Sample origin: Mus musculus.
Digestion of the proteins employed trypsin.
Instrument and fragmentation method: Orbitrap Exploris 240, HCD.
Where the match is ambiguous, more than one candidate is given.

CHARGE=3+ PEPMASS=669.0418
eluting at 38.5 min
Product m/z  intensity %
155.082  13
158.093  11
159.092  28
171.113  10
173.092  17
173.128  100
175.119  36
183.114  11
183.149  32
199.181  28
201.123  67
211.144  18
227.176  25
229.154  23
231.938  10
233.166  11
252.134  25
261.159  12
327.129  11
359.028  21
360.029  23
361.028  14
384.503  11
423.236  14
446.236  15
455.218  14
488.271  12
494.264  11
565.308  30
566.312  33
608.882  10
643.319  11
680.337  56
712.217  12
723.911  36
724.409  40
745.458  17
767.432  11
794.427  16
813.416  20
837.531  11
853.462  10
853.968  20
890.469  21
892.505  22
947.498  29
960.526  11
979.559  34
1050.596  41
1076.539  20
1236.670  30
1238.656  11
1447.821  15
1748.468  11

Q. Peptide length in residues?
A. It has 18 residues.

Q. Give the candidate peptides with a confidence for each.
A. SLVTASPLWASFLESLKR, very high

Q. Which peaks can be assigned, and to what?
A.
mz,ion
175.12,y1
745.46,y6
979.56,y8
1050.60,y9
1236.67,y10
723.91,y12++
767.43,y13++
853.46,y15++
201.12,b2
158.09,y1-NH3
794.43,y14-NH3++
183.11,b2-H2O
173.13,a2
159.09,Imm-W
724.41,y12++ iso1
853.97,y15++ iso1
Probably mixed in: LIQDVWGIEGPIDAAFTR (3+), giving b2 227.18, y3 423.24, y5 565.31, y6 680.34, y8 890.47, y9 947.50, y10 1076.54